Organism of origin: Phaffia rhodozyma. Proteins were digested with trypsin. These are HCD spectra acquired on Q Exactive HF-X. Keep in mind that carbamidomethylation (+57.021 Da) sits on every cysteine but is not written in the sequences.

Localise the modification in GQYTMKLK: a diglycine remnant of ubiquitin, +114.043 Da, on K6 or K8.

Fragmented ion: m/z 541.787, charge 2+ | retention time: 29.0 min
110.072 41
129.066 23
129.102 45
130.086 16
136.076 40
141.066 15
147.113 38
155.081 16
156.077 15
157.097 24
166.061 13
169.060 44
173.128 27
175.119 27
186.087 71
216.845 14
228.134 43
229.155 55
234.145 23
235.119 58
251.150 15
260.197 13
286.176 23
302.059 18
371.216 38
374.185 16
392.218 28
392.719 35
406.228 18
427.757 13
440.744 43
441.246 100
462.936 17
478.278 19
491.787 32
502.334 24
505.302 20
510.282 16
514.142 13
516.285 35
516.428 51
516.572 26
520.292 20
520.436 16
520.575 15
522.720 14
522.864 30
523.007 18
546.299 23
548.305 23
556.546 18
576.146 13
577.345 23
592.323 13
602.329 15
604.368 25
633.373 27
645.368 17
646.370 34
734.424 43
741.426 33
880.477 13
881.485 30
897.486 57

The peptide is GQYTMK(+114.04)LK; the site is K6. With the modification on K6 there is a fit to y1 at 147.113 and y2 at 260.197; with it on K8 there is not.

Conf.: 99%
Fragment annotation: 129.102 [y1-H2O]; 130.086 [y1-NH3]; 136.076 [Imm-Y]; 147.113 [y1]; 169.060 [b2-NH3]; 186.087 [b2]; 260.197 [y2]; 502.334 [y3]; 633.373 [y4]; 734.424 [y5]; 897.486 [y6]
Further peaks fit a co-eluting peptide: VGALHVVTASK, 2+, precursor 541.32. Ions: 157.097 [b2]; 228.134 [b3]; 234.145 [y2]; 406.228 [y4]; 478.278 [b5]; 505.302 [y5]; 577.345 [b6]; 604.368 [y6]; 741.426 [y7]